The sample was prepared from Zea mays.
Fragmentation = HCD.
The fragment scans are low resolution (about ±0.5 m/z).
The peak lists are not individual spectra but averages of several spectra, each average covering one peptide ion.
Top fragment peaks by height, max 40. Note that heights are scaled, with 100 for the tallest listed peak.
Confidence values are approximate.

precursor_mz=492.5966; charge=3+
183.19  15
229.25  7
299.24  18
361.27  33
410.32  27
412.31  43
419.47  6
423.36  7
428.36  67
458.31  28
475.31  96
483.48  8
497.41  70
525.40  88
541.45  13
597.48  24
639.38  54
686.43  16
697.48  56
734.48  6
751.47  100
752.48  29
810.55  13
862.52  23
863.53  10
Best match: ARPSIAELYNWR
Certainty: 99%
Mods: none
Calculated monoisotopic mass: 1474.7681 Da
Share of listed intensity explained: 64%
Residues whose order the peaks leave open: A1-S4, A6-E7, L8-Y9, W11-R12
Ion assignments: 361.27 is y2, 475.31 is y3, 751.47 is y5, 412.31 is b4, 525.40 is b5, 458.31 is y3-17, 229.25 is y3-18(2+), 734.48 is y5-17, 862.52 is y6-18, 497.41 is a5, 810.55 is a8, 752.48 is y5 M+1, 863.53 is y6-18 M+1